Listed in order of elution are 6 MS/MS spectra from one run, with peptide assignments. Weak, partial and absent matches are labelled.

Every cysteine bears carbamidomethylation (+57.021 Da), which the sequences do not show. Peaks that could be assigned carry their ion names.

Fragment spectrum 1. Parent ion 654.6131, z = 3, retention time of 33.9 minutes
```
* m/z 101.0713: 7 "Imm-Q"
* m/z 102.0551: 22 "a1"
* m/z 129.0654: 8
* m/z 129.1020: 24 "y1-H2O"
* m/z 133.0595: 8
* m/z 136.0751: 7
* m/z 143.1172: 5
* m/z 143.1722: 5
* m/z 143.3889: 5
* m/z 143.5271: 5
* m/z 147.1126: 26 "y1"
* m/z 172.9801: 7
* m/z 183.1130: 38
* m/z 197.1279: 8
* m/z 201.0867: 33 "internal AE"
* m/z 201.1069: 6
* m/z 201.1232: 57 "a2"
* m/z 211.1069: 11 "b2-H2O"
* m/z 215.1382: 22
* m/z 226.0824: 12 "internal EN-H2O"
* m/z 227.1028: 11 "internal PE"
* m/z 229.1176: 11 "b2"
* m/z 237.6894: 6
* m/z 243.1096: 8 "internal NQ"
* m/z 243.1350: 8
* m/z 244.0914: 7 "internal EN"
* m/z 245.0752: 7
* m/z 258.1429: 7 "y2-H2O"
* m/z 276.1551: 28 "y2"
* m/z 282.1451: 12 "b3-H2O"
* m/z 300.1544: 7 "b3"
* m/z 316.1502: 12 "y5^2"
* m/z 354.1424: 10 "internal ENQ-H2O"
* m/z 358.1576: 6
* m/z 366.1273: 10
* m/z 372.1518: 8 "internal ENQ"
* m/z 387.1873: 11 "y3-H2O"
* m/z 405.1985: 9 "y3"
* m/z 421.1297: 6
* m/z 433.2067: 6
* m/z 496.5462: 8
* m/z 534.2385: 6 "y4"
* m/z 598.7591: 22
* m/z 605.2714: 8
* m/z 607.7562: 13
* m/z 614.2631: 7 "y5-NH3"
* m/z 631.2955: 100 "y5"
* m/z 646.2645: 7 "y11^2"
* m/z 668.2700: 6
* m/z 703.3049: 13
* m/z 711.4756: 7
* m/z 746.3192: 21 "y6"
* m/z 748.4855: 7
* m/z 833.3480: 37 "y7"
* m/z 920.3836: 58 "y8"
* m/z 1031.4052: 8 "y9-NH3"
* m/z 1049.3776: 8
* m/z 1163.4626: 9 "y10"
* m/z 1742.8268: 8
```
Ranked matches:
1. EVAENQQN[+0.9840]QSSDPEEEK, probability 60%
2. EVAENQQNQ[+0.9840]SSDPEEEK, probability 25%
3. EVAENQQ[+0.9840]NQSSDPEEEK, probability 5%
4. EVAEN[+0.9840]QQNQSSDPEEEK, probability 5%
Neutral mass: 1960.817 Da

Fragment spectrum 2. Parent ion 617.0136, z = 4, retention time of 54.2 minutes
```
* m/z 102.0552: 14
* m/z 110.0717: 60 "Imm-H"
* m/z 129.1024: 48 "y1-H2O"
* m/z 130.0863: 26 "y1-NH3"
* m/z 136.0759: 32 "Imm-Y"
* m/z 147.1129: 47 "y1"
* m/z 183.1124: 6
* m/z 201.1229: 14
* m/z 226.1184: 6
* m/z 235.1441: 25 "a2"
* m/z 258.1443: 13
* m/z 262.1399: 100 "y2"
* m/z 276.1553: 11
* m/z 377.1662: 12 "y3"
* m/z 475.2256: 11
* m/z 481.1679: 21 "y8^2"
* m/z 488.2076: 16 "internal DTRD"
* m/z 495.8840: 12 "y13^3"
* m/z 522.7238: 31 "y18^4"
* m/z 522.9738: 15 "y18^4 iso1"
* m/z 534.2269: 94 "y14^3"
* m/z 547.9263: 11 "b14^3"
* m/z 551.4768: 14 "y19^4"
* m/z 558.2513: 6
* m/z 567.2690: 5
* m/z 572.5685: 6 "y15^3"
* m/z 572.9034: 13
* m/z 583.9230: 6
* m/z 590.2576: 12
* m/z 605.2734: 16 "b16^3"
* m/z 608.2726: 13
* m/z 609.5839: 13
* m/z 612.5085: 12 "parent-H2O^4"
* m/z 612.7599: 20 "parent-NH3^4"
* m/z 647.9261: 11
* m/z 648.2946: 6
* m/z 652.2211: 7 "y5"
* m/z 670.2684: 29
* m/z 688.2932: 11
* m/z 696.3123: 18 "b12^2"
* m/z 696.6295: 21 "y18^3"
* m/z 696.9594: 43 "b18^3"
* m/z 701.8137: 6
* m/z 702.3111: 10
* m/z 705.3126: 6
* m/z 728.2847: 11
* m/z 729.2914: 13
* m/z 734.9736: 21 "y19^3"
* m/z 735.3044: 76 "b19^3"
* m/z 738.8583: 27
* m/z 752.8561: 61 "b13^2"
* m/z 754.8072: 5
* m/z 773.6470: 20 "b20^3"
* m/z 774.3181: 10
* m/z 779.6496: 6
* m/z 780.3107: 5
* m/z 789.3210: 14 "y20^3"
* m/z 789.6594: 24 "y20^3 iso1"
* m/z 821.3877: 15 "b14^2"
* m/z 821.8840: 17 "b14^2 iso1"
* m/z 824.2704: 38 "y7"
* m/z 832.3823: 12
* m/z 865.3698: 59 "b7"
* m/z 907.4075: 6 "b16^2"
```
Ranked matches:
1. VYDTRDDDRTPGLHGDCDDDK, probability 99%
Modified residues: only the fixed ones; Theoretical neutral mass: 2464.0197 Da; Precursor mass error: +2.3 ppm; Neutral mass: 2464.025 Da; Order not fixed by the main ion series: T4-D6, R9-G12, G15-D16, C17-D18

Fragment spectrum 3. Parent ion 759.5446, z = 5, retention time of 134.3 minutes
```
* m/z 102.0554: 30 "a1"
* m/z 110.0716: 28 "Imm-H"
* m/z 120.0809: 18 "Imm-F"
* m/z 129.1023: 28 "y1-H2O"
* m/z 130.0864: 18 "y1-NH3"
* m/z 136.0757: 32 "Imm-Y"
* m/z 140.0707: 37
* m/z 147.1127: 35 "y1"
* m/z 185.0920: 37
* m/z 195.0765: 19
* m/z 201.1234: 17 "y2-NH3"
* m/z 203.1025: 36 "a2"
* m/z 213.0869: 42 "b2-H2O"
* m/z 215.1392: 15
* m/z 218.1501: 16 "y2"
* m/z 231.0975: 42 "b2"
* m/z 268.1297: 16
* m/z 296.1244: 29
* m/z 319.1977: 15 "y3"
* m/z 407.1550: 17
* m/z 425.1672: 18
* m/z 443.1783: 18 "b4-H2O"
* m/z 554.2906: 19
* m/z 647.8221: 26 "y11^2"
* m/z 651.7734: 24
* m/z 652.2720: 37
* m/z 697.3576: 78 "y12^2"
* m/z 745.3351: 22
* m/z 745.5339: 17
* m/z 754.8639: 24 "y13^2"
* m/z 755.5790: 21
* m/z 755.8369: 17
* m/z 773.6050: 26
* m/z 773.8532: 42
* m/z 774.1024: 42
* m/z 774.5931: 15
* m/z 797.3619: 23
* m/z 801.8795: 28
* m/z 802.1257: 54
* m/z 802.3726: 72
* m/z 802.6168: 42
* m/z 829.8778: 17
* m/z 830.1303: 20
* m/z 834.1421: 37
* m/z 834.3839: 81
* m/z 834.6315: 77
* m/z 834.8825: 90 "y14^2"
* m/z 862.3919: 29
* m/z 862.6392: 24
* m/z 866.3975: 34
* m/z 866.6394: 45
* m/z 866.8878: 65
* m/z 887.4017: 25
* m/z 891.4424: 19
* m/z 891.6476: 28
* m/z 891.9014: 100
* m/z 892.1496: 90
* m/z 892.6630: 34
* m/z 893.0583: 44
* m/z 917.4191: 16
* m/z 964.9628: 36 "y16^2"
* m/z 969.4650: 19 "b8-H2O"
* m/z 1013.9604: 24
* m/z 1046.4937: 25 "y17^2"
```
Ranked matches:
1. ETTEEIRQMGTECHYFICDVGNREEVYQTAK, probability 90%
Modified residues: only the fixed ones; Theoretical neutral mass: 3792.6818 Da; Precursor mass error: +1.3 ppm; Neutral mass: 3792.687 Da; Order not fixed by the main ion series: E1-T2, T3-H14, F16-I17, G21-Q28

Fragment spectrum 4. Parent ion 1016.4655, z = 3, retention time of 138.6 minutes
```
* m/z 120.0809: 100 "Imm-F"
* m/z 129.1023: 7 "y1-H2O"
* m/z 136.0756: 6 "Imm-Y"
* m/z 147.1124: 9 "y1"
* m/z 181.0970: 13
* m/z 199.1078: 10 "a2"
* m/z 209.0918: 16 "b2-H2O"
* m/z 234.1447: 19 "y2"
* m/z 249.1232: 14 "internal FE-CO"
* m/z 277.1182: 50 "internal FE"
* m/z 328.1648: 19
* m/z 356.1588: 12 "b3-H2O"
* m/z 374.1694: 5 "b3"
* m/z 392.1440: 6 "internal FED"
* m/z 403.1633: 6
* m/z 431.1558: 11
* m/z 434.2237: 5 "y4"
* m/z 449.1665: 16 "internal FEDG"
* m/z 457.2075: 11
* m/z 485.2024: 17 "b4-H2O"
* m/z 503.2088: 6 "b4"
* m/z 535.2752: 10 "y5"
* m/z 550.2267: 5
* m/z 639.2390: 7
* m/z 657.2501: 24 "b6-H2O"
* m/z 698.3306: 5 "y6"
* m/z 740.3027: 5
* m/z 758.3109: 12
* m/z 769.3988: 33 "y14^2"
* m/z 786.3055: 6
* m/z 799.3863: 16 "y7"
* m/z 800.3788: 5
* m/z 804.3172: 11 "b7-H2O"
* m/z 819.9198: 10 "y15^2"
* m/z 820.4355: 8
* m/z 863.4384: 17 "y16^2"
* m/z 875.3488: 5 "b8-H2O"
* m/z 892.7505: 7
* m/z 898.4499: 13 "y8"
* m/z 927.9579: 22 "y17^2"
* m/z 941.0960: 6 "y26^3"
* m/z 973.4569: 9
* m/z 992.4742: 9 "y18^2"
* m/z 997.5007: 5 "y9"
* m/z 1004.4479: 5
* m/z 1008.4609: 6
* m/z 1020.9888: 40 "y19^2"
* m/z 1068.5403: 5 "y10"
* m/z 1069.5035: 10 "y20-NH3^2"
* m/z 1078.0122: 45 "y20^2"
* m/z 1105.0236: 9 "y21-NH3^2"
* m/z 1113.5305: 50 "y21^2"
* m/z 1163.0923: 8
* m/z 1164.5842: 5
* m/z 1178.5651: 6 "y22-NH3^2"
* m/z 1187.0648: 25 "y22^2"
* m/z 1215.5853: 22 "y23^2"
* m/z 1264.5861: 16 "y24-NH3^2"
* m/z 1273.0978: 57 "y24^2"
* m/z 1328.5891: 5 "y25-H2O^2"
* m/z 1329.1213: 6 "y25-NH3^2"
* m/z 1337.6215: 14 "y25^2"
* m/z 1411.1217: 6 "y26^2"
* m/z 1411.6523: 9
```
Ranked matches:
1. EPFEDGFANGEESTPTRDAVVTYTAESK, probability 99%
Modified residues: none; Theoretical neutral mass: 3046.3680 Da; Precursor mass error: +2.2 ppm; Neutral mass: 3046.375 Da; Order not fixed by the main ion series: E1-P2, P15-D18, A25-E26

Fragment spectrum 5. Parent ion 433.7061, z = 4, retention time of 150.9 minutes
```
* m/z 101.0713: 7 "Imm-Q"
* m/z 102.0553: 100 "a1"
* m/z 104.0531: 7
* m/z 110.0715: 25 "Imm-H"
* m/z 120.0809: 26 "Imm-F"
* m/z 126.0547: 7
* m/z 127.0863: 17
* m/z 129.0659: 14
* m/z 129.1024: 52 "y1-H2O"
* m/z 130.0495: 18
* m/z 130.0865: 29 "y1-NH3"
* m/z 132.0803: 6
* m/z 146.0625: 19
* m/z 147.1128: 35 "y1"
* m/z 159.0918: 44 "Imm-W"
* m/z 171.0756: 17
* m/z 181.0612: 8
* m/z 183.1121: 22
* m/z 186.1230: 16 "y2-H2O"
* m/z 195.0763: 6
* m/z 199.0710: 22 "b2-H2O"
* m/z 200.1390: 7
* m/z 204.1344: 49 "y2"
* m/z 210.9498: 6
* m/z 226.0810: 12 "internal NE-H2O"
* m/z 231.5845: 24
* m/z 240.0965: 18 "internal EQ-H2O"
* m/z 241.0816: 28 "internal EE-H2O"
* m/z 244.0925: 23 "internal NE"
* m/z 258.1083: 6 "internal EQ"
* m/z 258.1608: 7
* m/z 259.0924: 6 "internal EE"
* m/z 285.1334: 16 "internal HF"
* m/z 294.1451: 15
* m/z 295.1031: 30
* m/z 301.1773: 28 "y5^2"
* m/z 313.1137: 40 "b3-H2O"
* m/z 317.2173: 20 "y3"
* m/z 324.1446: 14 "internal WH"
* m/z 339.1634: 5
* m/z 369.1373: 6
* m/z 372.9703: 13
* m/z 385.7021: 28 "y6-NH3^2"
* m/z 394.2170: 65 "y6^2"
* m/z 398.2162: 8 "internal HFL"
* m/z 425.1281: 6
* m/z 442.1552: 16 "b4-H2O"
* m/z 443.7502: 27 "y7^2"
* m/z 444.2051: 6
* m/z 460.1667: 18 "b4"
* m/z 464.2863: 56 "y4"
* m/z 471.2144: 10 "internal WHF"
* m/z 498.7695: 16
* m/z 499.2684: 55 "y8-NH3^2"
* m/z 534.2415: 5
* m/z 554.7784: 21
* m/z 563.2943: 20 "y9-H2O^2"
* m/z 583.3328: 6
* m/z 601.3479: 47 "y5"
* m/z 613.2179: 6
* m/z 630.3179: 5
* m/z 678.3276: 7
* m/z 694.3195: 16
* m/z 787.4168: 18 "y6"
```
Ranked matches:
1. ESNEEEQVWHFLGK, probability 99%
Modified residues: none; Theoretical neutral mass: 1730.7900 Da; Precursor mass error: +3.0 ppm; Neutral mass: 1730.795 Da; Order not fixed by the main ion series: E1-E4, E5-Q7

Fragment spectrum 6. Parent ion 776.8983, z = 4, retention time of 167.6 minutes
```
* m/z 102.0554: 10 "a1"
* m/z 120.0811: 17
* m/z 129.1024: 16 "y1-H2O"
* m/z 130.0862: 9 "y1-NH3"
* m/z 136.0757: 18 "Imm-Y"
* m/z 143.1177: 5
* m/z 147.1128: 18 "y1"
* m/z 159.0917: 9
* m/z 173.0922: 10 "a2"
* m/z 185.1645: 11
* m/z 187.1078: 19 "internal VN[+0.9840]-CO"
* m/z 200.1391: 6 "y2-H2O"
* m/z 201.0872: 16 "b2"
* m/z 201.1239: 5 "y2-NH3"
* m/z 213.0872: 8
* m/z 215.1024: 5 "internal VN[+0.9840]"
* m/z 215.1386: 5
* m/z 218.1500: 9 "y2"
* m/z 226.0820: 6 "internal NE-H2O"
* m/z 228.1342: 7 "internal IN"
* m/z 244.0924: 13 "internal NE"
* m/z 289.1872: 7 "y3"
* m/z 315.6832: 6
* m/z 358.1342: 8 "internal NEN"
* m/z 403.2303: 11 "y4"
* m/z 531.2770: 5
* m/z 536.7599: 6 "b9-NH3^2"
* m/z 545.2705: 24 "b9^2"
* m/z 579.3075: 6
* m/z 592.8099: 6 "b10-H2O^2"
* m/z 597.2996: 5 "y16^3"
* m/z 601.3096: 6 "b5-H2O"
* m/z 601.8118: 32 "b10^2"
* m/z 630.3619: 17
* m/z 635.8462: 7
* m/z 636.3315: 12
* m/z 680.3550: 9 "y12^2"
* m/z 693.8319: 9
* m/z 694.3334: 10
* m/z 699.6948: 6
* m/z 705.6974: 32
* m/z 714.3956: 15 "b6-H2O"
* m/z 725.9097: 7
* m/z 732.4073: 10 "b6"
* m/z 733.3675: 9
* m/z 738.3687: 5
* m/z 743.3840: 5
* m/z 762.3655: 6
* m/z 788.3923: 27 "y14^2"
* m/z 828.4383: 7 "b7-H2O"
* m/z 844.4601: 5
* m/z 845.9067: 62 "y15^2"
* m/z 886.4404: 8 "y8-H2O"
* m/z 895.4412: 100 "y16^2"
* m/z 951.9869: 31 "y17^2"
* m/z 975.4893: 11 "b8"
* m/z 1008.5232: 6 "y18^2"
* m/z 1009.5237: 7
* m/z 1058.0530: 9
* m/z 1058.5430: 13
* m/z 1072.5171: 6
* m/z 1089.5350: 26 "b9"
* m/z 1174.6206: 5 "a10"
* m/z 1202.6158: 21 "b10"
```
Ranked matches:
1. EAVRYINENLIVN[+0.9840]TDELGRDCLINAAK, probability 99%
Modified residues: deamidation on N13; Theoretical neutral mass: 3103.5608 Da; Precursor mass error: +1.1 ppm; Neutral mass: 3103.564 Da; Order not fixed by the main ion series: E1-A2, V3-I6, N7-E8, T14-D15, E16-I23

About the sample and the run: Sample from Homo sapiens. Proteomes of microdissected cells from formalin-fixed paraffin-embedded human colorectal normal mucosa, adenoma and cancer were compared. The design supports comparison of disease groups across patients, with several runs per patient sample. The peptides come from proteins digested with trypsin. The data were collected using HCD fragmentation.